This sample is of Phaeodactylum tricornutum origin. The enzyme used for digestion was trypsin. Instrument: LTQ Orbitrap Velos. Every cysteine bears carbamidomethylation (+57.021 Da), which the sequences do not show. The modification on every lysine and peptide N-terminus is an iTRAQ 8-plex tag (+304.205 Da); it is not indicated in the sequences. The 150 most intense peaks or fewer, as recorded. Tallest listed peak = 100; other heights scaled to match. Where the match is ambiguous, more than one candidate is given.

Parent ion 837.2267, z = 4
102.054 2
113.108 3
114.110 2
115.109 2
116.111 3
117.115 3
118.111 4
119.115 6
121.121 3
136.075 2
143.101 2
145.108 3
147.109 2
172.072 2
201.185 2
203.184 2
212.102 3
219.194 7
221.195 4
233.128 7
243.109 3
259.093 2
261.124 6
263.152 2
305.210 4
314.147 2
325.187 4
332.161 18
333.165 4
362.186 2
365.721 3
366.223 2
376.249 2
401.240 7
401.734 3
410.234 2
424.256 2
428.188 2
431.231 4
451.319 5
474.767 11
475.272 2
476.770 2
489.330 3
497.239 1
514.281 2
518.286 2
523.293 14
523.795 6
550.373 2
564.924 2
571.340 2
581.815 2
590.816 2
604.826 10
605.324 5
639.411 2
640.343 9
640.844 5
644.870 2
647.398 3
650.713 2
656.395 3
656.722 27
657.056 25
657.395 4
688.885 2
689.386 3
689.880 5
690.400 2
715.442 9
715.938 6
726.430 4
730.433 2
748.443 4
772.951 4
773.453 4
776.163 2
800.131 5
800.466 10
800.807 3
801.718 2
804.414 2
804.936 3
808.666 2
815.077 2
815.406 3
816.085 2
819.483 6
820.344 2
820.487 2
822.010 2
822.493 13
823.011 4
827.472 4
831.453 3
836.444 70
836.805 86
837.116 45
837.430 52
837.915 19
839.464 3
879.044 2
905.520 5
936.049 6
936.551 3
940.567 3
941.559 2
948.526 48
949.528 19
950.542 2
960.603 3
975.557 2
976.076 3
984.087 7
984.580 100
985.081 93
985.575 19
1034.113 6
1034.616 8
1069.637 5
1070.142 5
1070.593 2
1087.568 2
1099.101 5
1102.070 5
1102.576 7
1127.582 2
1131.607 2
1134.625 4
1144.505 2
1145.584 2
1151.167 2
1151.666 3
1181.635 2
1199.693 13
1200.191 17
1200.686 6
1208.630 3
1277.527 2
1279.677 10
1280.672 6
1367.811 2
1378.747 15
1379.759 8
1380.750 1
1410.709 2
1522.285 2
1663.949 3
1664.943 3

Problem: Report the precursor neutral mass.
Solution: 3344.878 Da. Working: subtract the proton mass 1.00728 from the m/z, then multiply by 4.

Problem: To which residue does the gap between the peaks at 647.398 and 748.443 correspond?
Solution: A gap of 101.045 fits threonine (T), residue mass 101.048.

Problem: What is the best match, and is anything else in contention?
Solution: ALGTTAEPYAVPNIVDGKLTSTSK
Match confidence: confident
Close rivals: nothing close

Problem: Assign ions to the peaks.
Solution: 451.319 -> y1+ | 726.430 -> y4+ | 827.472 -> y5+ | 940.567 -> y6+ | 715.442 -> y8++ | 772.951 -> y9++ | 822.493 -> y10++ | 879.044 -> y11++ | 936.049 -> y12++ | 984.580 -> y13++ | 656.722 -> y13+++ | 1034.113 -> y14++ | 1069.637 -> y15++ | 1151.167 -> y16++ | 1199.693 -> y17++ | 800.131 -> y17+++ | 376.249 -> b1+ | 489.330 -> b2+ | 647.398 -> b4+ | 748.443 -> b5+ | 819.483 -> b6+ | 948.526 -> b7+ | 1208.630 -> b9+ | 1279.677 -> b10+ | 1378.747 -> b11+ | 975.557 -> y13-H2O++ | 976.076 -> y13-NH3++ | 730.433 -> b5-H2O+ | 212.102 -> internal PN | 233.128 -> internal PY-CO | 261.124 -> internal PY | 325.187 -> internal PNI | 332.161 -> internal PYA | 424.256 -> internal VPNI | 102.054 -> Imm-E | 136.075 -> Imm-Y | 305.210 -> tag ion | 113.108 -> reporter ion | 114.110 -> reporter ion | 115.109 -> reporter ion | 116.111 -> reporter ion | 117.115 -> reporter ion | 118.111 -> reporter ion | 119.115 -> reporter ion | 121.121 -> reporter ion | 333.165 -> internal PYA 13C | 657.056 -> y13+++ 13C | 657.395 -> y13+++ 13C2 | 715.938 -> y8++ 13C | 773.453 -> y9++ 13C | 800.466 -> y17+++ 13C | 800.807 -> y17+++ 13C2 | 820.487 -> b6+ 13C | 936.551 -> y12++ 13C | 949.528 -> b7+ 13C | 985.081 -> y13++ 13C | 985.575 -> y13++ 13C2 | 1034.616 -> y14++ 13C | 1070.142 -> y15++ 13C | 1151.666 -> y16++ 13C | 1200.191 -> y17++ 13C | 1200.686 -> y17++ 13C2 | 1280.672 -> b10+ 13C | 1379.759 -> b11+ 13C